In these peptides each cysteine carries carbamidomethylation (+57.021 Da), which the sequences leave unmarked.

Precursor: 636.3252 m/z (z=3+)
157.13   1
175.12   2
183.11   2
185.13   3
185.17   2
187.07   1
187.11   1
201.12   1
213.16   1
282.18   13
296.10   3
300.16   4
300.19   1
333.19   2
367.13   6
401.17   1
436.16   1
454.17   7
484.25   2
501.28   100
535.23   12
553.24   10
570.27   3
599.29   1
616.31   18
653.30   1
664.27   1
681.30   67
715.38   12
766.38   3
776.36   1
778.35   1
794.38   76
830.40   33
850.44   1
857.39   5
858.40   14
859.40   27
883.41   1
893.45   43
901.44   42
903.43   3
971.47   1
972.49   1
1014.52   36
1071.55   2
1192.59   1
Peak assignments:
y1 +R	175.12
y3 +TG	333.19
y5 +PA	501.28
y6 +D	616.31
y7 +V	715.38
y8 +D	830.40
y9 +A	901.44
y10 +I	1014.52
b2 +(+43.01)-DH	296.10
b3 +A	367.13
b4 +S	454.17
b5 +V	553.24
b6 +Q	681.30
b7 +L	794.38
b8 +V	893.45
b11 +IAD	1192.59
y5-NH3	484.25
y6-NH3	599.29
b4-H2O	436.16
b5-H2O	535.23
b6-NH3	664.27
a7	766.38
int. IA-CO	157.13
int. IA	185.13
int. LV-CO	185.17
int. AD	187.07
int. SV	187.11
int. LV	213.16
int. IAD	300.16
int. ADVD	401.17
Leading candidate: (+43.01)-DHASVQLVIADVDPATGR 90%
Calculated mass: 1905.9545 Da
Precursor error: -0.4 ppm
Share of listed intensity explained: 86%
Cleavages seen: 14 of 17
Order taken from the database: D1-H2, P14-A15, T16-G17

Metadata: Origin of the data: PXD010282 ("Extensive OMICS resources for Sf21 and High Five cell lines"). Species listed for the study: Spodoptera frugiperda and Trichoplusia ni. Experimental condition: strain: High Five; material: cells; extract: tryptic peptides, high pH reversed-phase prefractionated; method: MaxQuant Andromeda peak list, HCD FTMS. Digestion: trypsin. Multiply charged fragments may be listed at their singly charged m/z, since the data were charge-deconvoluted.